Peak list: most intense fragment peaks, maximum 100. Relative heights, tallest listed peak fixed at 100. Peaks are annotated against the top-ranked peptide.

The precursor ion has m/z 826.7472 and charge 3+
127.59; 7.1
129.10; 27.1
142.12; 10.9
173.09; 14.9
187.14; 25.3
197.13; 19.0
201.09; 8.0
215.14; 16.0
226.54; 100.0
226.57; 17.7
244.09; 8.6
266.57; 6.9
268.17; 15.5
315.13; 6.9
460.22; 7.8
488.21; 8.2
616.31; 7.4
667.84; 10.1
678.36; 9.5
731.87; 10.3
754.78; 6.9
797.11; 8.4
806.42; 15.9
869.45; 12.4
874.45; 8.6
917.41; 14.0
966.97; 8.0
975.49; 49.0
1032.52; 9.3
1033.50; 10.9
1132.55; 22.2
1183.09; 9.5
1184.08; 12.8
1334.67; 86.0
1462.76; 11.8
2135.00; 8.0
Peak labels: 678.36 (y5), 806.42 (y6 +Q), 1334.67 (y12), 667.84 (y12^2), 1462.76 (y13 +K), 869.45 (y16^2 +AGF), 975.49 (y18^2 +PD), 1032.52 (y19^2 +N), 1132.55 (y21^2 +AE), 1183.09 (y22^2 +T), 215.14 (b2 +IT), 966.97 (y18-NH3^2), 197.13 (b2-H2O), 268.17 (b3-H2O), 187.14 (a2), 173.09 (int. TA), 244.09 (int. EN), 488.21 (int. PDAGF), 616.31 (int. PDAGFK)
Top hit: ITAENPDAGFKPSSGSLQELNFR (fairly confident)
Modified residues: none | Elemental formula: C108H168N30O37 | Calculated mass: 2477.2187 Da | Matched intensity: 57% | Cleavages seen: 9 of 22 | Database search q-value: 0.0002 | Measured neutral mass: 2477.220 Da

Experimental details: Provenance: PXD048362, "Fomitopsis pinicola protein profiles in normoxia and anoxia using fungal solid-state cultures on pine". Taxonomy: Fomitopsis pinicola. Proteolytic enzyme: trypsin. These spectra were measured on Orbitrap Exploris 480.